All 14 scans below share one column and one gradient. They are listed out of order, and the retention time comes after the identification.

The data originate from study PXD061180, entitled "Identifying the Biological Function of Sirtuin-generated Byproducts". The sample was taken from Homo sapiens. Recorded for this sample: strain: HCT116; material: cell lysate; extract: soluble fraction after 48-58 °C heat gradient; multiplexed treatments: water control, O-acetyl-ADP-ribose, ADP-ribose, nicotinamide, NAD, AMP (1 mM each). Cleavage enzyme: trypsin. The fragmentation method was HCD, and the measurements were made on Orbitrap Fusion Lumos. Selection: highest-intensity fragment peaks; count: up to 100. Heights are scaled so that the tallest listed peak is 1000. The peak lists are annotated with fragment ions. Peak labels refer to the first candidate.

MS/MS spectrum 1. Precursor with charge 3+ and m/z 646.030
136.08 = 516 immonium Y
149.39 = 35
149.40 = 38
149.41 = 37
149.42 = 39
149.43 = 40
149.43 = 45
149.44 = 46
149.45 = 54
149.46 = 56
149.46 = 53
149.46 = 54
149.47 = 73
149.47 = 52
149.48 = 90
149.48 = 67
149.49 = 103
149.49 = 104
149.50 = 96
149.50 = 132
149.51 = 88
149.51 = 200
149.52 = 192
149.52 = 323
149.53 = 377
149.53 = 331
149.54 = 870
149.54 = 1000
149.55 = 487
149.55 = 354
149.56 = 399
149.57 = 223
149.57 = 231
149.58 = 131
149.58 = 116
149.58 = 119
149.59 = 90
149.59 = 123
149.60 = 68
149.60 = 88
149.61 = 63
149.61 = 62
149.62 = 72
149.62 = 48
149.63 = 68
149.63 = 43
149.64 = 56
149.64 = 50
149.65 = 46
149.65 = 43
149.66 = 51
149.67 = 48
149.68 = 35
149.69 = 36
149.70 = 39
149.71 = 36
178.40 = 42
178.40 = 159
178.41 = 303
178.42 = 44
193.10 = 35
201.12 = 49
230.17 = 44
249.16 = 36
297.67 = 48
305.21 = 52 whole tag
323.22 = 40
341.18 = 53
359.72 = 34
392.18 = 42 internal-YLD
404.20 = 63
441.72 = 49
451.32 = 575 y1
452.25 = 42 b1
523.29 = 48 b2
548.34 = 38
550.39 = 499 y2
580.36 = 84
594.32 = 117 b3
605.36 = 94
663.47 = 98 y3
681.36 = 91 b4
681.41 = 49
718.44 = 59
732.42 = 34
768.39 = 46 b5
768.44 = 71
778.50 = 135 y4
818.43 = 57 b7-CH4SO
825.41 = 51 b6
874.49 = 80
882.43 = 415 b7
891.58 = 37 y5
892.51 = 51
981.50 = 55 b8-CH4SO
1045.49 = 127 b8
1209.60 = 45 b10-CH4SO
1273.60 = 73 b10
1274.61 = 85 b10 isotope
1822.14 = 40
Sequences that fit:
  [+304.2071]-M[+15.9949]AASSGGYLDIVK[+304.2071]: almost certain, 99%
tR = 46.5 min

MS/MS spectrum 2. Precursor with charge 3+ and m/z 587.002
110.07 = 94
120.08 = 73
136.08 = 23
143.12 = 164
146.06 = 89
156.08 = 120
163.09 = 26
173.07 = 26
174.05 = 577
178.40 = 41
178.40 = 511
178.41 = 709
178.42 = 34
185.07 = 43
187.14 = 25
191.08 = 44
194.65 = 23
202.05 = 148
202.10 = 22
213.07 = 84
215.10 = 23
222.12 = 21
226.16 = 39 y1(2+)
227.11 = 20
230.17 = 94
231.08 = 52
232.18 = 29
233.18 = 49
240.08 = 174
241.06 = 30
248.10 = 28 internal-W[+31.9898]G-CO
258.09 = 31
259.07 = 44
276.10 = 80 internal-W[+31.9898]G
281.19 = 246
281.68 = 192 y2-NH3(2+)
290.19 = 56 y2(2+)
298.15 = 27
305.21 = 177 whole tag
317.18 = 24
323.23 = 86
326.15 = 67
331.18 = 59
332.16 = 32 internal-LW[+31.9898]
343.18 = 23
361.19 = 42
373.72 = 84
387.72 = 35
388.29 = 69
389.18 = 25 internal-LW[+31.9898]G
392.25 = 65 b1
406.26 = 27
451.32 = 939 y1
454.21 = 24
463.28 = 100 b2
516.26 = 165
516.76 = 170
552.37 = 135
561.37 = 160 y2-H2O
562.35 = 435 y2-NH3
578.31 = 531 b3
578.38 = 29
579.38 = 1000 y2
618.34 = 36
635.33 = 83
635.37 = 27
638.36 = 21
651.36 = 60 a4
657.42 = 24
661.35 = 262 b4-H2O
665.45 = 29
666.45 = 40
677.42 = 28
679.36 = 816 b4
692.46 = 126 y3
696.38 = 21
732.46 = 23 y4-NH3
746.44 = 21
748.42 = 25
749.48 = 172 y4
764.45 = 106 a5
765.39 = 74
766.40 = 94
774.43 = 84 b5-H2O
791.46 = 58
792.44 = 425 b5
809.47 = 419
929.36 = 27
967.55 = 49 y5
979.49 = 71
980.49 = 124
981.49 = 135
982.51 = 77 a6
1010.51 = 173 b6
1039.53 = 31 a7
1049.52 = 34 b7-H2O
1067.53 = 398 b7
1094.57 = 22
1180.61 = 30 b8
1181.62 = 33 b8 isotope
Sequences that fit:
  [+304.2071]-SADTLW[+31.9898]GIQK[+304.2071]: highly likely, 90%
tR = 46.2 min

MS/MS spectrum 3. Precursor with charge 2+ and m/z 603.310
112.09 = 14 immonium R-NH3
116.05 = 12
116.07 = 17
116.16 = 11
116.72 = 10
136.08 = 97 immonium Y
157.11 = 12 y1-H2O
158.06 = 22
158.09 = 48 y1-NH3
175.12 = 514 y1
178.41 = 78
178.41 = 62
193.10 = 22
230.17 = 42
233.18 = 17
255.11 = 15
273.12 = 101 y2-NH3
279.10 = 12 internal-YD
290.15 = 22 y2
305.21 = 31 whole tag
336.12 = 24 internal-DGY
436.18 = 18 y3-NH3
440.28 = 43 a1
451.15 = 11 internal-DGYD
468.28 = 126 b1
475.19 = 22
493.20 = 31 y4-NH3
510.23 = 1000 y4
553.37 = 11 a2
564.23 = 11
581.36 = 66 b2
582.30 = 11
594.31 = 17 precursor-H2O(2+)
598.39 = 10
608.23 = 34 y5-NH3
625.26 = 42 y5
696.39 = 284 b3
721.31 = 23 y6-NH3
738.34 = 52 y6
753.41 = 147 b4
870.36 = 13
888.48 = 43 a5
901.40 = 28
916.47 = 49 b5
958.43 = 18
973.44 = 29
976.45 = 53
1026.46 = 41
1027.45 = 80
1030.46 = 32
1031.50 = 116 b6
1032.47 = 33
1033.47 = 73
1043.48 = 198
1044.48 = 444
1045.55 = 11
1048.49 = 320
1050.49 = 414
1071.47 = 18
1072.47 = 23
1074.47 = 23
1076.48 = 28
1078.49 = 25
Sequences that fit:
  [+304.2071]-YLDGYDR: almost certain, 99%
tR = 16.1 min

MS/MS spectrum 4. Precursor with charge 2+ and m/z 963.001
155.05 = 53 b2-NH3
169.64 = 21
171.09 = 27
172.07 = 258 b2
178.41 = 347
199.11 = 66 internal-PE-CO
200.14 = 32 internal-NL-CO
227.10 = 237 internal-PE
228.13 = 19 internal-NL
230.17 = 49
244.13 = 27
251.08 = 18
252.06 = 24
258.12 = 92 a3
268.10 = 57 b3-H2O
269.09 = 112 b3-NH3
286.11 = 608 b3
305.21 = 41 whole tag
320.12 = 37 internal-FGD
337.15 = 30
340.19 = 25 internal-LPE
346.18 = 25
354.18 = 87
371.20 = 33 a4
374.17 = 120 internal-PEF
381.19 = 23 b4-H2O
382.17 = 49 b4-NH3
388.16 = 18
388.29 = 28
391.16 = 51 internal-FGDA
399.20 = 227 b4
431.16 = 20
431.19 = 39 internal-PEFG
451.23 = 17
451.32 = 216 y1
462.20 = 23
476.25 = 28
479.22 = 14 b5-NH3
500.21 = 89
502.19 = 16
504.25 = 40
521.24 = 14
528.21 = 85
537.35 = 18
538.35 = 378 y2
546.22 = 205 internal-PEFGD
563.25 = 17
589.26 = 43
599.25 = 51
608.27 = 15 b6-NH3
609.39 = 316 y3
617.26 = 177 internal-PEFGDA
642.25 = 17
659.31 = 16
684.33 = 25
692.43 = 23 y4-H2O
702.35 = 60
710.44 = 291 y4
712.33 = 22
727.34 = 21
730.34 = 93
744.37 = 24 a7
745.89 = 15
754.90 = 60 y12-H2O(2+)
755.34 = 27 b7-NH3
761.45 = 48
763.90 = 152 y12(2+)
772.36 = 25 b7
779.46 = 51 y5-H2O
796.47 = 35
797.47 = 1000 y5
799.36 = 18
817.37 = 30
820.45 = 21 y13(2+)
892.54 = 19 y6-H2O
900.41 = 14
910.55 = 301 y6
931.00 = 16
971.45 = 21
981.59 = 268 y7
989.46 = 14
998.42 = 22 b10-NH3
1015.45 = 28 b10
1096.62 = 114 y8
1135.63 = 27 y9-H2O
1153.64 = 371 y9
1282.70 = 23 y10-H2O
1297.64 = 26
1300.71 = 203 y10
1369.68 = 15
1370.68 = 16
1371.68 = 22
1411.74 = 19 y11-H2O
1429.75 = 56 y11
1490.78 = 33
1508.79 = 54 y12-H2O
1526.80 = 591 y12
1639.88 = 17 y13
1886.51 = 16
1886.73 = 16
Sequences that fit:
  NGNLPEFGDAISTASK[+304.2071]: almost certain, 99%
tR = 41.3 min

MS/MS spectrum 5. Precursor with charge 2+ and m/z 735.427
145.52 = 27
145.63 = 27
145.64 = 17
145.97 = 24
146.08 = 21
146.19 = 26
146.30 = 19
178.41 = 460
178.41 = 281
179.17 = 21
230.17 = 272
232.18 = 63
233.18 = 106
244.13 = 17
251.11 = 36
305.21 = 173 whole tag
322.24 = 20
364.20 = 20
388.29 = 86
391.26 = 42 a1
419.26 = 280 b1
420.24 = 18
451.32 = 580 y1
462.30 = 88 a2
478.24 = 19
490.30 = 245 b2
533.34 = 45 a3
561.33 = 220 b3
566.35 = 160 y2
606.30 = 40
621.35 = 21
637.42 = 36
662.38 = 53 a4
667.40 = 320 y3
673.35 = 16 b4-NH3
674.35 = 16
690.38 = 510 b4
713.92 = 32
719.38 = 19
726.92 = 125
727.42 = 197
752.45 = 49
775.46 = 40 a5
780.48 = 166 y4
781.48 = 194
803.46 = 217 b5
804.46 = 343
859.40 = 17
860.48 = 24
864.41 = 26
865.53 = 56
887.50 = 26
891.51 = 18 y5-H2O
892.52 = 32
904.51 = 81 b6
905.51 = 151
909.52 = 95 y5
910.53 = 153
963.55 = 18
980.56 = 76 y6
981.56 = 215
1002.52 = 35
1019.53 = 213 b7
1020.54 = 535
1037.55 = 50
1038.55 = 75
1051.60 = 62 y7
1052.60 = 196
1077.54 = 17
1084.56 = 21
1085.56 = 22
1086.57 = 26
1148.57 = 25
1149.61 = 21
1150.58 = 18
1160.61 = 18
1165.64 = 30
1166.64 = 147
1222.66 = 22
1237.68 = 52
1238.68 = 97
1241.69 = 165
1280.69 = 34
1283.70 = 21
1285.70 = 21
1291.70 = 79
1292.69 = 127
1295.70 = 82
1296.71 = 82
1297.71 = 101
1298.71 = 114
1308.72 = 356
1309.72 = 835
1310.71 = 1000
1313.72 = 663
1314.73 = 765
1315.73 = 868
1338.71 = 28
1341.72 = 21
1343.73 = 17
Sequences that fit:
  [+304.2071]-NAAEITDK[+304.2071]: almost certain, 99%
tR = 16.0 min

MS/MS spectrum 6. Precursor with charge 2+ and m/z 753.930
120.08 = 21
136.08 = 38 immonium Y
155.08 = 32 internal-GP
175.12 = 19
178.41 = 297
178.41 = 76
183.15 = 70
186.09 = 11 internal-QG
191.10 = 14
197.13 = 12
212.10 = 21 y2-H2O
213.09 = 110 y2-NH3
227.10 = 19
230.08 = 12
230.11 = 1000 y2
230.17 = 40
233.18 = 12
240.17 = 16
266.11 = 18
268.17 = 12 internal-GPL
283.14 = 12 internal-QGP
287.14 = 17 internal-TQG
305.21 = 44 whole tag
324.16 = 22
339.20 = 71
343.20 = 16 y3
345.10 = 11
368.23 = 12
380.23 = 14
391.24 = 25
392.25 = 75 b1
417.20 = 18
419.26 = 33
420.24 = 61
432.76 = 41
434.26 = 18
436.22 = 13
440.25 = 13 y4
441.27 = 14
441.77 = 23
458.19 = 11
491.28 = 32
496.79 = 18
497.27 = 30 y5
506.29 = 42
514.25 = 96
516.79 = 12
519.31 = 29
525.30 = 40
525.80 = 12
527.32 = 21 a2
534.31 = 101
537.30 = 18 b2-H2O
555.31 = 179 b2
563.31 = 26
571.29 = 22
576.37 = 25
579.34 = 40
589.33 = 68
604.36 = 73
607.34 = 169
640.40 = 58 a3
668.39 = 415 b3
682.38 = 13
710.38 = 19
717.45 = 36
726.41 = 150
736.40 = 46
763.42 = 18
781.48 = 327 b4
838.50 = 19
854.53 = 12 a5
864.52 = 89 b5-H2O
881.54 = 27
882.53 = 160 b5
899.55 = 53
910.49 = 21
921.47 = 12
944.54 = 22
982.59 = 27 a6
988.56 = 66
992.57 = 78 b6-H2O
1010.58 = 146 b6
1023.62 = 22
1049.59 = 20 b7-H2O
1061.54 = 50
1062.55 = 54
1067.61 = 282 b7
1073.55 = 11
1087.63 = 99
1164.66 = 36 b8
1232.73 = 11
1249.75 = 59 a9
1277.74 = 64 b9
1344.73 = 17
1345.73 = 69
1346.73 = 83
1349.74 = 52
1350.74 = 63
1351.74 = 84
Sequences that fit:
  [+304.2071]-SYILTQGPLPN: almost certain, 99%
tR = 59.5 min

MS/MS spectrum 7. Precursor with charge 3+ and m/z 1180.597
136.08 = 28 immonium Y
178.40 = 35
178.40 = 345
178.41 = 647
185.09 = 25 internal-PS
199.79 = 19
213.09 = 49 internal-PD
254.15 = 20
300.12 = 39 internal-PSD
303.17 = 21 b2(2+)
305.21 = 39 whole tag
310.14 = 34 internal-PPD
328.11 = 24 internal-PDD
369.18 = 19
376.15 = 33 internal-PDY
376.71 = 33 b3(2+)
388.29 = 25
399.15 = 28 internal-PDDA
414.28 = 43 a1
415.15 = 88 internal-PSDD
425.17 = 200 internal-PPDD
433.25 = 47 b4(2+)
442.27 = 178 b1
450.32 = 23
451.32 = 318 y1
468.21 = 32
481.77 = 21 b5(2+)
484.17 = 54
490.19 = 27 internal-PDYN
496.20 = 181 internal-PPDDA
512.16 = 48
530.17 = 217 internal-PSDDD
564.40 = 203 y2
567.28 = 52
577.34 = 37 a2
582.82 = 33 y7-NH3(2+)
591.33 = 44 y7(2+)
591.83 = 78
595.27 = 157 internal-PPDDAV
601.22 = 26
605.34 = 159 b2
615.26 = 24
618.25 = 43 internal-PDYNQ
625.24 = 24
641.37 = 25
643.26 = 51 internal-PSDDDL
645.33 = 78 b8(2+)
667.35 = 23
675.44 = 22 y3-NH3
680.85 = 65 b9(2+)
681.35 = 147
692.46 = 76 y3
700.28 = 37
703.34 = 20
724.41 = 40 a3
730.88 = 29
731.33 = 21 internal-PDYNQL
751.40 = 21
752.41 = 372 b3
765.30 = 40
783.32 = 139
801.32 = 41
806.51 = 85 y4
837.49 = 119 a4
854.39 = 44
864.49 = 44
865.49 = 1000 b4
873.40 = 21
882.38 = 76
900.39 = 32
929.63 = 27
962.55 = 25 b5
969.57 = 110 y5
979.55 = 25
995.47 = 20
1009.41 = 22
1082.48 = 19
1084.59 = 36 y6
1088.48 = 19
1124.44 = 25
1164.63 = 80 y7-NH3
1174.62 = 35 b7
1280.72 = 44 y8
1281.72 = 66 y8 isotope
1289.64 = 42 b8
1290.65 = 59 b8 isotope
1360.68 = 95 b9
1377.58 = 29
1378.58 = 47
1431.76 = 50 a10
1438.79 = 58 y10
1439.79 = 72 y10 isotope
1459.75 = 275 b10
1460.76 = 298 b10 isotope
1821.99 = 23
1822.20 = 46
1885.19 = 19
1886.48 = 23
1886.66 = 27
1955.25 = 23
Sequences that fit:
  [+304.2071]-HYFLPPDDAVPSDDDLGTVPDYNQLK[+304.2071]: almost certain, 99%
tR = 75.9 min

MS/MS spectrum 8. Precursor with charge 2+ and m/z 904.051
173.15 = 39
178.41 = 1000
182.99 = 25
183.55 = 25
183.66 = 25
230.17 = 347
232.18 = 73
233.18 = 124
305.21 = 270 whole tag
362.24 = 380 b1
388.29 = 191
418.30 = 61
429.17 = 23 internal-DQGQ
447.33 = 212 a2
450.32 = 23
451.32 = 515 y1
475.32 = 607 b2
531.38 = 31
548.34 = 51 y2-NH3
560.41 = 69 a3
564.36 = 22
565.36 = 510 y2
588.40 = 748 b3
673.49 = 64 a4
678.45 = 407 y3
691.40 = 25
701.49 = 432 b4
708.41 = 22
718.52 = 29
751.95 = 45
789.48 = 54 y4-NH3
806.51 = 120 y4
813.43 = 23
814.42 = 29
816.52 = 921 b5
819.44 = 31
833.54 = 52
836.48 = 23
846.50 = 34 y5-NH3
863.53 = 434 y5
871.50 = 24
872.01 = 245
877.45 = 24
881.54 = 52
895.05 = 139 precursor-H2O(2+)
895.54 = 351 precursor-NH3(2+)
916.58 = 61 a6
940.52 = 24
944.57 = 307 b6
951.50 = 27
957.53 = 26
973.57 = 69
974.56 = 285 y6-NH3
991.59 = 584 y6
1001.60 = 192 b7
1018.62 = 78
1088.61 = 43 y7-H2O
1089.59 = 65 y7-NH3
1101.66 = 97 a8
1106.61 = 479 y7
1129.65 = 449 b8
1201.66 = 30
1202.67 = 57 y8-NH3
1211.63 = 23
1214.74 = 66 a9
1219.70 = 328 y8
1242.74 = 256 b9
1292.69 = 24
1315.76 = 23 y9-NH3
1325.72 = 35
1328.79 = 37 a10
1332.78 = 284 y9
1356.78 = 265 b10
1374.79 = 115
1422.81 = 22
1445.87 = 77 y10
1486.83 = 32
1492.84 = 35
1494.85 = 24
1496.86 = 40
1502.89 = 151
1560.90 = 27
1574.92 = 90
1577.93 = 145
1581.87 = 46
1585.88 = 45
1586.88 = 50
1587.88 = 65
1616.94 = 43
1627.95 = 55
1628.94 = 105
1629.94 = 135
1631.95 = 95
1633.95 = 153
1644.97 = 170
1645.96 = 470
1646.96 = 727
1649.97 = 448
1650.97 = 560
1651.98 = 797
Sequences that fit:
  [+304.2071]-GILLDQGQLNK[+304.2071]: almost certain, 99%
tR = 48.8 min

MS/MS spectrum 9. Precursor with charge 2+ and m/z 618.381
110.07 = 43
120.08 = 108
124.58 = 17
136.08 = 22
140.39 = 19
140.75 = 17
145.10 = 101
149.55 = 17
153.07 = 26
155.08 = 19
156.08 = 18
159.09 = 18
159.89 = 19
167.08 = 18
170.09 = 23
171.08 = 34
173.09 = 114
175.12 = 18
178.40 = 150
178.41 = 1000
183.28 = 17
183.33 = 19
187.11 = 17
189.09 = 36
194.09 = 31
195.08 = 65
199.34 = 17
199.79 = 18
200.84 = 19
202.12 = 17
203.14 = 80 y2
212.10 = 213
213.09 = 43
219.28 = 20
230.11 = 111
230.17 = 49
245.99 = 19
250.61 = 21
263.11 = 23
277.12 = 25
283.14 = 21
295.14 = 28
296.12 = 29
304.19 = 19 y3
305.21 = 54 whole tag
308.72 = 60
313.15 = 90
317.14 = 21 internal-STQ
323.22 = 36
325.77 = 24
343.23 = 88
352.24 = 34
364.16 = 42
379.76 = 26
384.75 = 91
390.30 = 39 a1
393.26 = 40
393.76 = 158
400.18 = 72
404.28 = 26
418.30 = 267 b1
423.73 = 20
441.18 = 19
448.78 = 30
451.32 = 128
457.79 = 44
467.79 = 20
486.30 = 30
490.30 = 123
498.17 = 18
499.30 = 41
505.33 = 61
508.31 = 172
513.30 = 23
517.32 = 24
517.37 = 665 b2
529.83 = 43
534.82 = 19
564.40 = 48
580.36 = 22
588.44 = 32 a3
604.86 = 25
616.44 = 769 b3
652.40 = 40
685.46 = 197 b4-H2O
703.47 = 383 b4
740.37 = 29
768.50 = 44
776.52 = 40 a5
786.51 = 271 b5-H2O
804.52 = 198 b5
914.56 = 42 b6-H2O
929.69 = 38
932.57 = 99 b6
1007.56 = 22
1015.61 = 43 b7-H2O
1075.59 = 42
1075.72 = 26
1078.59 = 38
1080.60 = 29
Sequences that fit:
  [+304.2071]-LVVSTQTAL: almost certain, 99%
tR = 59.4 min

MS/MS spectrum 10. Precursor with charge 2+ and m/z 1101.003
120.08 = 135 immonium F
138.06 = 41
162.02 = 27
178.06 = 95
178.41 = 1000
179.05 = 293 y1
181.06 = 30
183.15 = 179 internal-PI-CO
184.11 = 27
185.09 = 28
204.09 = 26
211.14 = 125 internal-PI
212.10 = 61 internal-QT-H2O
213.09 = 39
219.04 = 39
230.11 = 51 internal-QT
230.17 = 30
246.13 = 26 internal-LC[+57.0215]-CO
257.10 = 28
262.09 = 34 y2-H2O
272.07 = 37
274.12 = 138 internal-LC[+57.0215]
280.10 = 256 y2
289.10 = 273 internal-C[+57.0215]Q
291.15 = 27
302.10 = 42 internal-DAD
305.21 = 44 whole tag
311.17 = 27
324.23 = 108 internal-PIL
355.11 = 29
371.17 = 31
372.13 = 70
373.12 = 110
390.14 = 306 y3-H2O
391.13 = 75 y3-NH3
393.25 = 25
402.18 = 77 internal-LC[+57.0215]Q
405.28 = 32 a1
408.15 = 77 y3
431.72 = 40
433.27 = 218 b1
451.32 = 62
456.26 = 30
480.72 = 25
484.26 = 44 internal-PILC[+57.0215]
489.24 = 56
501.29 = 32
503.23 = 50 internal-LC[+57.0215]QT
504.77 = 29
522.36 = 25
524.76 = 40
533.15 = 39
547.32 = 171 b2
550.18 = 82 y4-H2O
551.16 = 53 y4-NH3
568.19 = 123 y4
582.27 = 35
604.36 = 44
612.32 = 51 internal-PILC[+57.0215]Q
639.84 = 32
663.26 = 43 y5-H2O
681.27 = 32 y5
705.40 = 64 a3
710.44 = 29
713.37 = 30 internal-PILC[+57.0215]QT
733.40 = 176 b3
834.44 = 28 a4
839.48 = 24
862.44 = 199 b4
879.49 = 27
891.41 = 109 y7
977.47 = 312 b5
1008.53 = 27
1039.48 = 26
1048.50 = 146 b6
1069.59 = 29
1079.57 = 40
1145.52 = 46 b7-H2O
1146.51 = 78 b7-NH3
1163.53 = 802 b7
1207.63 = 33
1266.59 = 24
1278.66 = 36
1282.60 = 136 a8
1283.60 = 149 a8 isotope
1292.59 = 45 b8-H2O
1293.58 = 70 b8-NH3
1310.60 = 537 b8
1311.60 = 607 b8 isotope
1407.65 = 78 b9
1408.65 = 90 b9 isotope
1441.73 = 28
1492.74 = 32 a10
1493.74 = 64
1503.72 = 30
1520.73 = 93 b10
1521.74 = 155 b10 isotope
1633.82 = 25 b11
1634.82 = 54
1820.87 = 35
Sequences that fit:
  [+304.2071]-QNWEDADFPILC[+57.0215]QTC[+57.0215]: almost certain, 99%
tR = 82.6 min

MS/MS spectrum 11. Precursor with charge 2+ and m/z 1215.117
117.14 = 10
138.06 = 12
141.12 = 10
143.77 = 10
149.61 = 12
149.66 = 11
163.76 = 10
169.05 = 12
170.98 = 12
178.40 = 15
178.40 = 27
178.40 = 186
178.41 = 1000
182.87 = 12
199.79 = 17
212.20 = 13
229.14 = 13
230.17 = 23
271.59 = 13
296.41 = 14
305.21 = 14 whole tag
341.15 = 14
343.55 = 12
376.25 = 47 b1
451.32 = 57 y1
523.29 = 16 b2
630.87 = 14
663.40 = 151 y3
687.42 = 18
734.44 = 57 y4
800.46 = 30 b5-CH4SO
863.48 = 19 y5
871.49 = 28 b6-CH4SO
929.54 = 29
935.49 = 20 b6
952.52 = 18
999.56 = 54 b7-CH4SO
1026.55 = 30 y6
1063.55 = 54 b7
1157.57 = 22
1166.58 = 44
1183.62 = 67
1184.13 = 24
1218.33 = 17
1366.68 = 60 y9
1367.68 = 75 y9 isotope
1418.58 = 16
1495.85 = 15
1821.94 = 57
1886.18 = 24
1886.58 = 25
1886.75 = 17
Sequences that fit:
  [+304.2071]-AM[+15.9949]LNNAQPDQYEAPDK[+304.2071]: almost certain, 99%
tR = 20.8 min

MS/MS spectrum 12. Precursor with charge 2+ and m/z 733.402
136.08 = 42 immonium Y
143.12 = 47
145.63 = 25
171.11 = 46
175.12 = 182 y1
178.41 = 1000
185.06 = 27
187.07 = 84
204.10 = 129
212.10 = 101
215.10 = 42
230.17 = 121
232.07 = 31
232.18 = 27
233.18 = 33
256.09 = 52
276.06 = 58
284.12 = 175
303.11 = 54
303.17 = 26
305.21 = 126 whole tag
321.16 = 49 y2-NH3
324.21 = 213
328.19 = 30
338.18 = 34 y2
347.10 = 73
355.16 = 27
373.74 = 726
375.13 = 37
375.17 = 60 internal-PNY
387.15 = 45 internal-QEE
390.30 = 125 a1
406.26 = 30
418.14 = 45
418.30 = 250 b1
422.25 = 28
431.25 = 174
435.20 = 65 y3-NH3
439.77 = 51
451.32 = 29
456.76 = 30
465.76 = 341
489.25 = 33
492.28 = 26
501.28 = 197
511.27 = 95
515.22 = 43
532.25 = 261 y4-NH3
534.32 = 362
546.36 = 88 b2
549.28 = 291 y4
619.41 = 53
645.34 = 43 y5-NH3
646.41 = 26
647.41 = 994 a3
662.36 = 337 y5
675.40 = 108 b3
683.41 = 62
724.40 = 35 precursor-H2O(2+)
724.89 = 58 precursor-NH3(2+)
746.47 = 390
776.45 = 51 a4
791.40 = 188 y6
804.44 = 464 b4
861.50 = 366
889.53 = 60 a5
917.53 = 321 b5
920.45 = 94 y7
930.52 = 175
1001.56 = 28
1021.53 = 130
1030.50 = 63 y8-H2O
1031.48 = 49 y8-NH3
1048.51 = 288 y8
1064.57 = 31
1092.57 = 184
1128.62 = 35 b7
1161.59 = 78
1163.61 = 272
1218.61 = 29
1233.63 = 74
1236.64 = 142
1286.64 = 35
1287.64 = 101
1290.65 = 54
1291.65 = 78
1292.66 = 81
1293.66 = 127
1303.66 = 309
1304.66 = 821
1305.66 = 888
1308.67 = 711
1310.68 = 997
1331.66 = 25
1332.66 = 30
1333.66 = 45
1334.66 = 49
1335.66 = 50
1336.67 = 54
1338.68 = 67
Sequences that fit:
  [+304.2071]-IQEEIPNYR: almost certain, 99%
tR = 26.4 min

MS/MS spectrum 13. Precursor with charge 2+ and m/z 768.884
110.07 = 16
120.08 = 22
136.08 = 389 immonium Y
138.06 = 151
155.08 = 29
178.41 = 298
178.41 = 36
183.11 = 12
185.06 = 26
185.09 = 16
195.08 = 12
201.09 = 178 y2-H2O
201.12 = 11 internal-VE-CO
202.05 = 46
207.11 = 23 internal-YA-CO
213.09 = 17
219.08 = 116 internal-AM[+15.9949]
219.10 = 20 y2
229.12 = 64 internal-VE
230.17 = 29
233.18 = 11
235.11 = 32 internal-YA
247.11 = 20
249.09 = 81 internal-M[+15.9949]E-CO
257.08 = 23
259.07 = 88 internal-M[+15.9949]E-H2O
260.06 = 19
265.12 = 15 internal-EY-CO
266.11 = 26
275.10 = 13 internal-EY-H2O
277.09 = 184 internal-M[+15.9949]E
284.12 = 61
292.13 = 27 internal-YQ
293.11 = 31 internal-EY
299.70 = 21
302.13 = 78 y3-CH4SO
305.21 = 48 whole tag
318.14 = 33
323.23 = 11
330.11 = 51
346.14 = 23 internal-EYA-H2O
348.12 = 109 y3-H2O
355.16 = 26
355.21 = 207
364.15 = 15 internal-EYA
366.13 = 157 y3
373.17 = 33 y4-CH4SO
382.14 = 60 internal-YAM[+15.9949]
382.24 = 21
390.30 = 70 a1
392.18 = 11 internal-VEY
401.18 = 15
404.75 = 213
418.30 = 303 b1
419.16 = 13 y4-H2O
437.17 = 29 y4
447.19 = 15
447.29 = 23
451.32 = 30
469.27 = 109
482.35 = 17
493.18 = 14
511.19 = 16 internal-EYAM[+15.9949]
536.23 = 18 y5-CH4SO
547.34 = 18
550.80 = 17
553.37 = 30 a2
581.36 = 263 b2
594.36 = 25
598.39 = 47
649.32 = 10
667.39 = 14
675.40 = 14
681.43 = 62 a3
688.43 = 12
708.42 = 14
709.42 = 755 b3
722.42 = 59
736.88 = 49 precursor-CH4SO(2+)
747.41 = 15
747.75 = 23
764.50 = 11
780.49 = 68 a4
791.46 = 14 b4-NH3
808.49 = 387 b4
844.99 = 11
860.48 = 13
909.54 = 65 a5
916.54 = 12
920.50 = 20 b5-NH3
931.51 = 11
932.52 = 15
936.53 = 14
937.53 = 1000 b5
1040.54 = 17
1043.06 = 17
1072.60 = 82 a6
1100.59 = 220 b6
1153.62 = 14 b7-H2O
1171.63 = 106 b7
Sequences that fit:
  [+304.2071]-LYQVEYAM[+15.9949]EA: almost certain, 99%
tR = 40.5 min

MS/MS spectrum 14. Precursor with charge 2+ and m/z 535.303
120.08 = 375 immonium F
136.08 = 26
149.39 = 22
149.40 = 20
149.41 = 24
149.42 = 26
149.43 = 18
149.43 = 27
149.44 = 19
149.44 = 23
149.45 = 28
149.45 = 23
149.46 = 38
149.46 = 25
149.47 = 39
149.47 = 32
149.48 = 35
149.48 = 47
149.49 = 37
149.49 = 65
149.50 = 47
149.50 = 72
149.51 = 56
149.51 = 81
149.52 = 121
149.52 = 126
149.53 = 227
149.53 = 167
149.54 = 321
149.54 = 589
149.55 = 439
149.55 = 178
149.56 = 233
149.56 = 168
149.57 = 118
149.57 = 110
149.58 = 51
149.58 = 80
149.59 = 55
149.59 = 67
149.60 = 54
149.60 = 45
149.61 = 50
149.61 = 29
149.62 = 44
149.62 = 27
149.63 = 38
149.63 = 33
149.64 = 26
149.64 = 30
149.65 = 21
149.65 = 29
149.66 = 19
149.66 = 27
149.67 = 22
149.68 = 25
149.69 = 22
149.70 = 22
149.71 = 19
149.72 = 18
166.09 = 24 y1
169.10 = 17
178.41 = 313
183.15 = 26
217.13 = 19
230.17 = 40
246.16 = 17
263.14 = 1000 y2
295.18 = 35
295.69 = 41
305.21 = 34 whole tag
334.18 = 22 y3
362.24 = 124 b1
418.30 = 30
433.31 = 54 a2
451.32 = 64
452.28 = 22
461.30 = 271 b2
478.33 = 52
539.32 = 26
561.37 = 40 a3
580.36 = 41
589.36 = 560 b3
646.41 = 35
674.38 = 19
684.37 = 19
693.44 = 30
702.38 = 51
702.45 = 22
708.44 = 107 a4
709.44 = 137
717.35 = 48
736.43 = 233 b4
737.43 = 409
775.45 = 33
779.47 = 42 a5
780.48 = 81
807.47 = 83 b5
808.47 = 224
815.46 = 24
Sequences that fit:
  [+304.2071]-GVQFAPF: almost certain, 98%
tR = 70.5 min